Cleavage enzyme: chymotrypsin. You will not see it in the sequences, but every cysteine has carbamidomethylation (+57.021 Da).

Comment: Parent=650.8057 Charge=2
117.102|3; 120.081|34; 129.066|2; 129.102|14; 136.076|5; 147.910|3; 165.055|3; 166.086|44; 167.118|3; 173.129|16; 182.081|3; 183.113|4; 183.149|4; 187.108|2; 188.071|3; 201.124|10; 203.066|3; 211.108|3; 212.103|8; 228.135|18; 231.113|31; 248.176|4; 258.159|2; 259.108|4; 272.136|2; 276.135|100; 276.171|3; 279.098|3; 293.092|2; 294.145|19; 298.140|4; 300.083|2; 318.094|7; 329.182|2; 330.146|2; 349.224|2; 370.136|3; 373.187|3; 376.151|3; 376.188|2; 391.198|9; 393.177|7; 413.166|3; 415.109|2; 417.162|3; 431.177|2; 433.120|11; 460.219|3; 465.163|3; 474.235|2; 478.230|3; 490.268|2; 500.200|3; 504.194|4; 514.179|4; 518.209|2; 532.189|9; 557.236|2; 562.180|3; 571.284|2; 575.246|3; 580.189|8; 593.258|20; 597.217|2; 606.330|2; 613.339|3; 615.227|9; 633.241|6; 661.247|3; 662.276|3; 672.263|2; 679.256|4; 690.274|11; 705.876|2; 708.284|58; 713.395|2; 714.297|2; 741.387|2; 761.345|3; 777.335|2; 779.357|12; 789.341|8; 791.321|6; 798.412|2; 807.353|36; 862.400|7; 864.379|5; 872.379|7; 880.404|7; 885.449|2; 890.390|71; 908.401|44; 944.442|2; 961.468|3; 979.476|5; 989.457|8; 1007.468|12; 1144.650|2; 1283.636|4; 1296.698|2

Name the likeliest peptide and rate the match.
KFDSDDVTVQF [0.99]

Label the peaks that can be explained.
120.081: immonium F | 166.086: y1+ | 173.129: internal-VT-CO | 183.113: internal-VT-H2O | 201.124: internal-VT | 203.066: internal-DS | 228.135: internal-VQ | 248.176: a2+ | 258.159: b2-H2O+ | 276.135: y2-H2O+ | 276.171: b2+ | 294.145: y2+ | 300.083: internal-DSD-H2O | 318.094: internal-DSD | 329.182: internal-TVQ | 373.187: b3-H2O+ | 376.188: y3-NH3+ | 391.198: b3+ | 417.162: internal-SDDV | 431.177: internal-DDVT | 433.120: internal-DSDD | 460.219: b4-H2O+ | 465.163: internal-FDSD | 478.230: b4+ | 575.246: b5-H2O+ | 593.258: b5+ | 690.274: b6-H2O+ | 708.284: b6+ | 779.357: a7+ | 789.341: b7-H2O+ | 807.353: b7+ | 880.404: a8+ | 890.390: b8-H2O+ | 908.401: b8+ | 979.476: a9+ | 989.457: b9-H2O+ | 1007.468: b9+

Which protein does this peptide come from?
Vitellogenin-6 (vit-6, P18948), residues 1448 to 1458.